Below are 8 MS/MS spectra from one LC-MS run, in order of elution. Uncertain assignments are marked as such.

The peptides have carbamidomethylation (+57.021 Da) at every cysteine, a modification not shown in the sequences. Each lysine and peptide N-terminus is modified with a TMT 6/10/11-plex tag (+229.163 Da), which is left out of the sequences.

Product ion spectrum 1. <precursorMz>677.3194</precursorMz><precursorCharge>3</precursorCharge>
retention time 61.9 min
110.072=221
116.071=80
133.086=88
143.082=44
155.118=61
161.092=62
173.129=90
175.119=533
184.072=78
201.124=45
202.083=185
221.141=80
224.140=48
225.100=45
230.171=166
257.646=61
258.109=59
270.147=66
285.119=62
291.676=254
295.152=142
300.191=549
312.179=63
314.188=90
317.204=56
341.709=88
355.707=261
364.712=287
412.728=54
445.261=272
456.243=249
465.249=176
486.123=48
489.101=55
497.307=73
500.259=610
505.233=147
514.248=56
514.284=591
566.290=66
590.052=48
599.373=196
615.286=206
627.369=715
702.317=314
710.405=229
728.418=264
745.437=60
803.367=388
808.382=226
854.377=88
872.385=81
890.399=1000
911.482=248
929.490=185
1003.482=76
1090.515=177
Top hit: SQS[+79.9663]LTNSLSTSDTSHR (98%)
Peaks accounted for:
  110.072 imm(H)
  173.129 internal SL-CO
  175.119 y1
  184.072 internal NS-H2O
  201.124 internal SL
  202.083 internal NS
  225.100 internal SH
  230.171 whole tag
  295.152 y2-NH3
  312.179 y2
  317.204 b1
  445.261 b2
  500.259 y4
  514.284 b3-H3PO4
  615.286 y5
  627.369 b4-H3PO4
  702.317 y6
  728.418 b5-H3PO4
  803.367 y7
  808.382 b5-H2O
  872.385 y8-H2O
  890.399 y8
  929.490 b7-H3PO4
  1003.482 y9
  1090.515 y10

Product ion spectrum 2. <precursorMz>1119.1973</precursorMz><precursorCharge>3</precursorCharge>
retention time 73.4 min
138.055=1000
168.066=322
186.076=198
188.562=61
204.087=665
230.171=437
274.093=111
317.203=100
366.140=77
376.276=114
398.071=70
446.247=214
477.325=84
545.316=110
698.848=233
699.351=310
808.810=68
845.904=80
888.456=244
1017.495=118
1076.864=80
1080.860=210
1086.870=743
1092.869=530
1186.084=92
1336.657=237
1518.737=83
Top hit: SEVVEDEGPRS[+79.9663]PVAEEPGGSGSNSSETK (90%)
Peaks accounted for:
  230.171 whole tag
  317.203 b1
  376.276 y1
  446.247 b2
  477.325 y2
  545.316 b3
  698.848 b11-H3PO4++
  699.351 b11-H3PO4++ M+1
  845.904 b13++
  888.456 b6
  1017.495 b7
  1336.657 y12

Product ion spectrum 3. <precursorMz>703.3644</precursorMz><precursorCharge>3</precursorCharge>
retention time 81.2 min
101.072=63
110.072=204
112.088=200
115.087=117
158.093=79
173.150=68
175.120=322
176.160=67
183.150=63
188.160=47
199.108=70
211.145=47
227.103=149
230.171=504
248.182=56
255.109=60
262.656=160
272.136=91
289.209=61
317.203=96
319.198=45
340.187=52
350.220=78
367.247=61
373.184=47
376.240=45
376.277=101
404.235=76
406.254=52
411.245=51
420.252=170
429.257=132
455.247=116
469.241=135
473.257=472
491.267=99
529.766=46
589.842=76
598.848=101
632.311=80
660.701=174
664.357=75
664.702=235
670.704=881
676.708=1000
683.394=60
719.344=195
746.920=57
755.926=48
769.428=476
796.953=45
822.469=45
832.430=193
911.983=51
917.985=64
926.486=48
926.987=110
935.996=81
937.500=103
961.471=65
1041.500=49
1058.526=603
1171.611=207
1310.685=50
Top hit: SSS[+79.9663]PIRLPEISGGQTNR (99%)
Peaks accounted for:
  101.072 imm(Q)
  112.088 imm(R-NH3)
  158.093 y1-NH3
  175.120 y1
  183.150 internal PI-CO
  199.108 internal PE-CO
  211.145 internal PI
  227.103 internal PE
  230.171 whole tag
  272.136 y2-NH3
  289.209 a1
  317.203 b1
  340.187 internal LPE
  367.247 internal PIR
  373.184 y3-NH3
  376.240 a2
  404.235 b2
  420.252 b6-H3PO4++
  469.241 b6++
  473.257 b3-H3PO4
  529.766 y10++
  589.842 b9-H3PO4++
  632.311 y6
  664.357 y12++
  670.704 p-H3PO4+++
  683.394 b5-H3PO4
  719.344 y7
  746.920 b13-H3PO4++
  769.428 y14++
  832.430 y8
  961.471 y9
  1041.500 y10-NH3
  1058.526 y10
  1171.611 y11
  1310.685 y12-NH3

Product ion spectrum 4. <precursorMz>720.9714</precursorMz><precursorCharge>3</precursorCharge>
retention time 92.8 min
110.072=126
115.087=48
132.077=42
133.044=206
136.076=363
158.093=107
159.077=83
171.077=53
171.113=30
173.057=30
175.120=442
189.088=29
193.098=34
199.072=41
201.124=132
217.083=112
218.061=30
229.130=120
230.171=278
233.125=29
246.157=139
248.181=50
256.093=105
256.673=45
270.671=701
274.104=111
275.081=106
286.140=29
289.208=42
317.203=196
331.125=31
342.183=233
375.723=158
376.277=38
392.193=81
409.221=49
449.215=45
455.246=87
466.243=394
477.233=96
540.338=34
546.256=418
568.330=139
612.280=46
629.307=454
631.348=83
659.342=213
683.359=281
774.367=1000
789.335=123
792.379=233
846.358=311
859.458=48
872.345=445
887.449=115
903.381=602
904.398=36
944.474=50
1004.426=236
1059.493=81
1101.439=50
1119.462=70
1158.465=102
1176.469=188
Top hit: SCS[+79.9663]LDLGDTGGCYGYAR (99%)
Peaks accounted for:
  133.044 imm(C(cam))
  136.076 imm(Y)
  158.093 y1-NH3
  159.077 internal TG
  171.113 internal LG
  173.057 internal GD
  175.120 y1
  189.088 internal DT-CO
  199.072 internal DT-H2O
  217.083 internal DT
  218.061 internal GC
  229.130 y2-NH3
  230.171 whole tag
  246.157 y2
  256.093 internal GDT-H2O
  274.104 internal GDT
  275.081 internal GGC
  286.140 internal DLG
  289.208 a1
  317.203 b1
  331.125 internal GDTG
  392.193 y3-NH3
  409.221 y3
  449.215 y4-NH3
  466.243 y4
  477.233 b2
  546.256 b3-H3PO4
  612.280 y5-NH3
  629.307 y5
  659.342 b4-H3PO4
  774.367 b5-H3PO4
  789.335 y6
  846.358 y7
  872.345 b5
  887.449 b6-H3PO4
  903.381 y8
  944.474 b7-H3PO4
  1004.426 y9
  1059.493 b8-H3PO4
  1101.439 y10-H2O
  1119.462 y10
  1158.465 y11-H2O
  1176.469 y11

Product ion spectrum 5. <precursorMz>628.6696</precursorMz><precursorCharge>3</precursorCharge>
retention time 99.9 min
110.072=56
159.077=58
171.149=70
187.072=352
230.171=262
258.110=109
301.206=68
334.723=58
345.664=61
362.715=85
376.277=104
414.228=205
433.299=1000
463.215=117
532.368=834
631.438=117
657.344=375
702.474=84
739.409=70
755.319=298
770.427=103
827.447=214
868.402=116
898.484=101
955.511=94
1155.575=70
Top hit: AAS[+79.9663]TDLGAGEAVVGK (65%) or AAST[+79.9663]DLGAGEAVVGK (30%)
Peaks accounted for (top candidate):
  159.077 internal GE-CO
  187.072 internal GE
  230.171 whole tag
  258.110 internal AGE
  301.206 b1
  376.277 y1
  433.299 y2
  532.368 y3
  631.438 y4
  657.344 b5-H3PO4
  702.474 y5
  755.319 b5
  770.427 b6-H3PO4
  827.447 b7-H3PO4
  868.402 b6
  898.484 b8-H3PO4
  955.511 b9-H3PO4

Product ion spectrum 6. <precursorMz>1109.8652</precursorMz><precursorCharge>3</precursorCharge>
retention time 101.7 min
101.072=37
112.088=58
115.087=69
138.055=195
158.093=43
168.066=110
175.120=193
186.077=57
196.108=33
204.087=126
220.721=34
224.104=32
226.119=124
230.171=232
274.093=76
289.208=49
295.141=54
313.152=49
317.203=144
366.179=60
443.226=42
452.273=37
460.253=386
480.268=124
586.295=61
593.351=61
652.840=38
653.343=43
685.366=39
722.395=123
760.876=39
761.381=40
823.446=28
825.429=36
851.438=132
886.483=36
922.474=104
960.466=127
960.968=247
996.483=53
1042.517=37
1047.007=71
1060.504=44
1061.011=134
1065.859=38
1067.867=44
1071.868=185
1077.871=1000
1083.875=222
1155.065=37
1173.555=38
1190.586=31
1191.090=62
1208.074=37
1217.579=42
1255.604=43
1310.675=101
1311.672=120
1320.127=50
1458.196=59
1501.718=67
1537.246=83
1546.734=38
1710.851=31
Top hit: SYLEEAPERSEGVQDAEPQSLVGS[+79.9663]PSTR (98%)
Peaks accounted for:
  101.072 imm(Q)
  112.088 imm(R-NH3)
  158.093 y1-NH3
  175.120 y1
  230.171 whole tag
  289.208 a1
  295.141 internal PQS-H2O
  313.152 internal PQS
  317.203 b1
  443.226 y4-NH3
  452.273 a2
  460.253 y4
  480.268 b2
  586.295 y6-H3PO4
  593.351 b3
  652.840 b9++
  653.343 b9++ M+1
  685.366 y7-H3PO4
  722.395 b4
  760.876 b11++
  761.381 b11++ M+1
  823.446 a5
  851.438 b5
  922.474 b6
  960.466 b15++
  960.968 b15++ M+1
  1060.504 b17++
  1208.074 b20-NH3++
  1310.675 y13-H3PO4
  1311.672 y13-H3PO4 M+1

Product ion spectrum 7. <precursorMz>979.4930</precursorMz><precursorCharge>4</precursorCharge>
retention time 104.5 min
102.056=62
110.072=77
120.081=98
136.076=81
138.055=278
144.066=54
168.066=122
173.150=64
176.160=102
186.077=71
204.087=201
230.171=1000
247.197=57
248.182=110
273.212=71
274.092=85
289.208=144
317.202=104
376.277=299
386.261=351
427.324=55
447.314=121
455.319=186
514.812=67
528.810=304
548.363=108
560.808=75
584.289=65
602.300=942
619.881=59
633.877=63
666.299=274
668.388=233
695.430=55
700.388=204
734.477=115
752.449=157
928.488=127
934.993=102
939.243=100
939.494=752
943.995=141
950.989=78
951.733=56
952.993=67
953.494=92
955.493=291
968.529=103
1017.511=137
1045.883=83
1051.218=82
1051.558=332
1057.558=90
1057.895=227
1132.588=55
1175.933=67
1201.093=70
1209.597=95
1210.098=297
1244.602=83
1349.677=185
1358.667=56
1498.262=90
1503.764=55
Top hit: SM[+15.9949]SDPKPLS[+79.9663]PTADESSRAPFQYSEGFTAK (90%)
Peaks accounted for:
  102.056 imm(E)
  120.081 imm(F)
  136.076 imm(Y)
  230.171 whole tag
  289.208 a1
  317.202 b1
  376.277 y1
  447.314 y2
  548.363 y3
  560.808 b6++
  602.300 b4-CH4SO
  666.299 b4
  695.430 y4
  700.388 b9-H3PO4++
  752.449 y5
  952.993 y15++
  953.494 y15++ M+1
  968.529 y7
  1017.511 y16++
  1201.093 y20-NH3++
  1209.597 y20++
  1503.764 y11

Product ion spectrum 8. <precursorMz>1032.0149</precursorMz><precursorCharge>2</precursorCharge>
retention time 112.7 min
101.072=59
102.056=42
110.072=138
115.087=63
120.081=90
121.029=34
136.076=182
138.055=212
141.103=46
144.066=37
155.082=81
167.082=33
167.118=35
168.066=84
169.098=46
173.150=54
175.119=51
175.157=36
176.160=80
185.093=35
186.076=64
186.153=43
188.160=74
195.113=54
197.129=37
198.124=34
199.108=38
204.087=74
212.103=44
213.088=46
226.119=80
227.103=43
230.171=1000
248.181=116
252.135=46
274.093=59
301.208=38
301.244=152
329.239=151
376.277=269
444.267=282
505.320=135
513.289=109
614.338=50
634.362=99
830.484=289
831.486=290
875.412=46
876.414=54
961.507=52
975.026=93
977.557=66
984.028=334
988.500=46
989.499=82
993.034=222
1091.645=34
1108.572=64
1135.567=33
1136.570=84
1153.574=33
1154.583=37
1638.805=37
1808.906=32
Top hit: VDS[+79.9663]TTCLFPVEEK (75%) or VDST[+79.9663]TCLFPVEEK (15%) or VDSTT[+79.9663]CLFPVEEK (5%)
Peaks accounted for (top candidate):
  102.056 imm(E)
  120.081 imm(F)
  230.171 whole tag
  301.244 a1
  329.239 b1
  376.277 y1
  444.267 b2
  505.320 y2
  513.289 b3-H3PO4
  614.338 b4-H3PO4
  634.362 y3
  830.484 y5
  831.486 y5 M+1
  875.412 b6-H3PO4
  977.557 y6
  988.500 b7-H3PO4
  1135.567 b8-H3PO4

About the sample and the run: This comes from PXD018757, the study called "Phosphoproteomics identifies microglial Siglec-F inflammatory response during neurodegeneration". Organism of origin: Mus musculus. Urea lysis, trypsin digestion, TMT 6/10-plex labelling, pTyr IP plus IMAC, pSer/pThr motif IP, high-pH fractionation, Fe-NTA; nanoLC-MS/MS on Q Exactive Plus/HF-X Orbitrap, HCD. Experimental condition: method: TMT labelled, phosphopeptide enrichment, LC-MS/MS. The digesting enzyme was trypsin. Fragmentation used: HCD.